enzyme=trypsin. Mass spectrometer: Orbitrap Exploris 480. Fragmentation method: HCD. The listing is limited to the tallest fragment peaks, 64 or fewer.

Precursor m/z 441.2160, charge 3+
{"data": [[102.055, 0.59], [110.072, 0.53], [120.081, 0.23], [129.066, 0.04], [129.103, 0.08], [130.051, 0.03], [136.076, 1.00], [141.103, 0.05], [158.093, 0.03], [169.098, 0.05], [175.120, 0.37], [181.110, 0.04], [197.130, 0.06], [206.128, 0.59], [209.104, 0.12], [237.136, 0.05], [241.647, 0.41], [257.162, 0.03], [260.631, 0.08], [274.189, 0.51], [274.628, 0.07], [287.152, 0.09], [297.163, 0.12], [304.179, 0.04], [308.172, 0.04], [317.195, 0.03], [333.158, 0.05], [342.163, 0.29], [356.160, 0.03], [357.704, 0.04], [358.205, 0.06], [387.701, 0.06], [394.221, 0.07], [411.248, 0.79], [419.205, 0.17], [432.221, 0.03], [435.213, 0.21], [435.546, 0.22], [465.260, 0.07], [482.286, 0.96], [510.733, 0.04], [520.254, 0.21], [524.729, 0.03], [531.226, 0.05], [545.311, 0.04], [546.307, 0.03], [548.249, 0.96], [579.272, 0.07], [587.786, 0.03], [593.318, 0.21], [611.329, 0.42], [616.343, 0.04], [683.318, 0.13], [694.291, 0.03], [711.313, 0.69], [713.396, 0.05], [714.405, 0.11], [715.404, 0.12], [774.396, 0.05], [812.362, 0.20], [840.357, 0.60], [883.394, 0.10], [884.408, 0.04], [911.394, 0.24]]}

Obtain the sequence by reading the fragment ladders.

The precursor is at m/z 441.2160, its charge is 3+, and its neutral mass is 1320.626 Da.

Starting from water plus a proton (19.018), the y series reads from the C-terminus:
y1 175.120: +156.102 = R
y2 274.189: +99.069 = V
y3 411.248: +137.059 = H
y4 482.286: +71.038 = A
y5 611.329: +129.043 = E
y6 774.396: +163.067 = Y
Last y ion to MH+: 547.24 = an unassigned stretch

b series, N-terminal residue first, counted from a proton (1.007):
b2 304.179: +303.172 = possibly F + R (order not shown)
b3 419.205: +115.026 = D
b4 548.249: +129.044 = E
b5 711.313: +163.064 = Y
b6 840.357: +129.044 = E
b7 911.394: +71.037 = A
Subtract the last b ion from the whole peptide (MH+, less water): 392.23 = an unassigned stretch

What the steps support is {303.172}DEYEAHVR; they leave the rest open.

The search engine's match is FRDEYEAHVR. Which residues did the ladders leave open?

FR weighs 303.170, for the gap of 303.172.
Calculated mass 1320.621 Da; observed 1320.626 Da.

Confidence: 0.99
Marked peaks:
- immonium E, 102.055
- immonium H, 110.072
- immonium F, 120.081
- immonium Y, 136.076
- y1-NH3, 158.093
- y1, 175.120
- AH-CO internal, 181.110
- y3++, 206.128
- AH internal, 209.104
- HV internal, 237.136
- y4++, 241.647
- y2-NH3, 257.162
- y2, 274.189
- b4++, 274.628
- b2-NH3, 287.152
- y5-H2O++, 297.163
- b2, 304.179
- AHV internal, 308.172
- b5++, 356.160
- y6++, 387.701
- y3-NH3, 394.221
- y3, 411.248
- b3, 419.205
- precursor-H2O+++, 435.213
- precursor-H2O+++ 13C, 435.546
- y4-NH3, 465.260
- y4, 482.286
- a4, 520.254
- b8++, 524.729
- b4-NH3, 531.226
- b4, 548.249
- y9-NH3++, 579.272
- y9++, 587.786
- y5-H2O, 593.318
- y5, 611.329
- a5, 683.318
- b5-NH3, 694.291
- b5, 711.313
- y6, 774.396
- a6, 812.362
- b6, 840.357
- a7, 883.394
- b7, 911.394